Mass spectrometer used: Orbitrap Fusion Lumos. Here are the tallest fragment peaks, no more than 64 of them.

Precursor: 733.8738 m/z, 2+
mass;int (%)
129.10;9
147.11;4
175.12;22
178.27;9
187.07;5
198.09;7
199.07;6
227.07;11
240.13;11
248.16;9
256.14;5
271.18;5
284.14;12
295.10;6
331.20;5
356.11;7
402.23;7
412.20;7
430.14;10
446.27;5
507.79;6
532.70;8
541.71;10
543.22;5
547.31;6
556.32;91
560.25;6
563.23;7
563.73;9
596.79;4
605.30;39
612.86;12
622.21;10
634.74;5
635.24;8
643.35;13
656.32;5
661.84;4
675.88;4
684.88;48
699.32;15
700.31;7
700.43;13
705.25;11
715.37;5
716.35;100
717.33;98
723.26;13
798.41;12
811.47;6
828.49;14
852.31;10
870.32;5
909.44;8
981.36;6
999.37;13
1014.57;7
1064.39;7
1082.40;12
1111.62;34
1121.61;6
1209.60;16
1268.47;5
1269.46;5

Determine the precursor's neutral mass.
With 1.00728 as the proton mass, (m/z − 1.00728) × 2 = 1465.733 Da.

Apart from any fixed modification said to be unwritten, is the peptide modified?
Yes. The peptide carries the following: phosphorylation on T11.

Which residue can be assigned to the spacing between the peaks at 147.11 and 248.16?
Gap of 101.05 observed, consistent with residue mass 101.05 for threonine (T).

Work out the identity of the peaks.
147.11 is y1+ | 248.16 is y2+ | 798.41 is y7+ | 1209.60 is y10+ | 605.30 is y10++ | 661.84 is y11++ | 129.10 is y1-H2O+ | 331.20 is y3-H3PO4+ | 402.23 is y4-H3PO4+ | 700.43 is y7-H3PO4+ | 828.49 is y8-H3PO4+ | 909.44 is y8-NH3+ | 1014.57 is y9-H3PO4+ | 507.79 is y9-H3PO4++ | 1111.62 is y10-H3PO4+ | 556.32 is y10-H3PO4++ | 596.79 is y10-NH3++ | 612.86 is y11-H3PO4++ | 240.13 is b3-H2O+ | 1121.61 is b11-H3PO4+ | 684.88 is prec-H3PO4++ | 412.20 is PWQ internal

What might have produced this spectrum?
GSLPWQGLKAT[Phospho]TK 0.85; or GSLPWQGLKATT[Phospho]K 0.15
These differ only in where the modification sits.